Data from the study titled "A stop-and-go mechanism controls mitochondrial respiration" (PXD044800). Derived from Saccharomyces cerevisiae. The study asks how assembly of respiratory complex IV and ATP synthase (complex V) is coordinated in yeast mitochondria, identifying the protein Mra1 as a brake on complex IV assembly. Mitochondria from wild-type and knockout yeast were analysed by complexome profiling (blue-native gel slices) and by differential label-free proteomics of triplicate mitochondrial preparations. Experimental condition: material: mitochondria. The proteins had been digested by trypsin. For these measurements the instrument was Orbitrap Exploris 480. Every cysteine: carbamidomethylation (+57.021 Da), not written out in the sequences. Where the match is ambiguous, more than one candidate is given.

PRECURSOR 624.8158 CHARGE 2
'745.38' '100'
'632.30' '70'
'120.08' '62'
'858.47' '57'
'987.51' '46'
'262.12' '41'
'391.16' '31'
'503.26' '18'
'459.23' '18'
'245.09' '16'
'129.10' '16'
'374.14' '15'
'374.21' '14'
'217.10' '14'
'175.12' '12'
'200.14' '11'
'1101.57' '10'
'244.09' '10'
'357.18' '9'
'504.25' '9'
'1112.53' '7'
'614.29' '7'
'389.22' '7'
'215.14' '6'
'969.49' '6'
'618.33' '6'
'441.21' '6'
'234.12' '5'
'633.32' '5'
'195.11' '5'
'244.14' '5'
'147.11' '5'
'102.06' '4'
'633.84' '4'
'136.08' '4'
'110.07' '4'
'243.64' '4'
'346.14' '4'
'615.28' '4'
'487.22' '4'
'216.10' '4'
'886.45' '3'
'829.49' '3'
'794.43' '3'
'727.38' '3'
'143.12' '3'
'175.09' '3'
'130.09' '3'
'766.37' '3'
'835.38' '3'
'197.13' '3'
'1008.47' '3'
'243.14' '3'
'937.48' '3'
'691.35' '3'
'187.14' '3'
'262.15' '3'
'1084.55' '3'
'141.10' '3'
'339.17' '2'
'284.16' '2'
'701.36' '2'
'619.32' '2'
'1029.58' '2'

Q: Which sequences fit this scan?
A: FNELIEEAQR (prob. 99%)

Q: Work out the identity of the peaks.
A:
175.12: y1
374.21: y3
503.26: y4
632.30: y5
745.38: y6
858.47: y7
987.51: y8
262.12: b2
391.16: b3
504.25: b4
614.29: y5-H2O
615.28: y5-NH3
727.38: y6-H2O
245.09: b2-NH3
374.14: b3-NH3
487.22: b4-NH3
234.12: a2
215.14: EL-CO internal
216.10: NE-CO internal
243.14: EL internal
244.09: NE internal
339.17: NEL-H2O internal
357.18: NEL internal
102.06: imm. E
120.08: imm. F

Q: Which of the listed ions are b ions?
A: b2, b3 and b4.

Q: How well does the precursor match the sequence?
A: Computed m/z 624.8146, giving +1.9 ppm error.

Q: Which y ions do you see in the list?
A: y1, y3, y4, y5, y6, y7 and y8.